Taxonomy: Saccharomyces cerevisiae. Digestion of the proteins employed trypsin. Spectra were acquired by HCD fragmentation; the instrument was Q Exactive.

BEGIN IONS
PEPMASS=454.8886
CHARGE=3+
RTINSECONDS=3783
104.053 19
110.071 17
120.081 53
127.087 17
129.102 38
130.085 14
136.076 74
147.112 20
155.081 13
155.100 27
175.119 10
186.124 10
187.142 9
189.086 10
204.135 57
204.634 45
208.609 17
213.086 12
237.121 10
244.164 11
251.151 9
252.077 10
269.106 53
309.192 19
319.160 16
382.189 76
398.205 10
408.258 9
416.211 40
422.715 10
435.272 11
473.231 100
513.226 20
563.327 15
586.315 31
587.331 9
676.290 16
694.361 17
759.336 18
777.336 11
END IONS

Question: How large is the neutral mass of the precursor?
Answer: Neutral mass = 3 × (m/z − 1.00728) = 1361.644 Da.

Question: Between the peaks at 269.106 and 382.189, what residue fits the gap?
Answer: Gap: 113.083 | Match: leucine or isoleucine (L/I) | Residue mass: 113.084

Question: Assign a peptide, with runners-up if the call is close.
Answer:
  MHLMYTLGPDGK, secure, 99%

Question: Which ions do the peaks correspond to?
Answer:
147.112	y1+
204.135	y2+
319.160	y3+
416.211	y4+
208.609	y4++
473.231	y5+
237.121	y5++
586.315	y6+
269.106	b2+
382.189	b3+
513.226	b4+
676.290	b5+
777.336	b6+
129.102	y1-H2O+
130.085	y1-NH3+
186.124	y2-H2O+
398.205	y4-H2O+
759.336	b6-H2O+
127.087	internal GP-CO
155.081	internal GP
213.086	internal PD
251.151	internal HL
104.053	M immonium
110.071	H immonium
136.076	Y immonium

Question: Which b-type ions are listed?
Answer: b2, b3, b4, b5 and b6.